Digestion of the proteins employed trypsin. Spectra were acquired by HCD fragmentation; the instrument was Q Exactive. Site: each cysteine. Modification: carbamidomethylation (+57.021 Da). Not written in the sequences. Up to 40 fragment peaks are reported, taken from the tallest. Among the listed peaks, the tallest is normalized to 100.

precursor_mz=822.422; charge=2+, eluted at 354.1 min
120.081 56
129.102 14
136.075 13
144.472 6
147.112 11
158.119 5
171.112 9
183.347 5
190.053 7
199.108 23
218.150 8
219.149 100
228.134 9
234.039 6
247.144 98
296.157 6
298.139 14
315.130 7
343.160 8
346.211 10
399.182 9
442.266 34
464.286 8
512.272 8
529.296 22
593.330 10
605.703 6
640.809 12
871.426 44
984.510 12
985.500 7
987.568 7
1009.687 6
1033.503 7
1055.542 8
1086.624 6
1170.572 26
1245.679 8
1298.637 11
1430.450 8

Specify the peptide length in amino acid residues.
Peptide length = 14 residues.

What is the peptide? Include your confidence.
VFVQDAIYDEFVAK
P(correct): 99%

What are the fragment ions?
120.081: imm(F); 129.102: y1-H2O; 136.075: imm(Y); 147.112: y1; 171.112: int VA; 218.150: y2; 219.149: a2; 228.134: int VQ; 247.144: b2; 315.130: int QDA; 343.160: int VQD; 346.211: b3; 464.286: y4; 593.330: y5; 640.809: y11-H2O++; 871.426: y7; 984.510: y8; 1033.503: b9-H2O; 1055.542: y9; 1170.572: y10; 1298.637: y11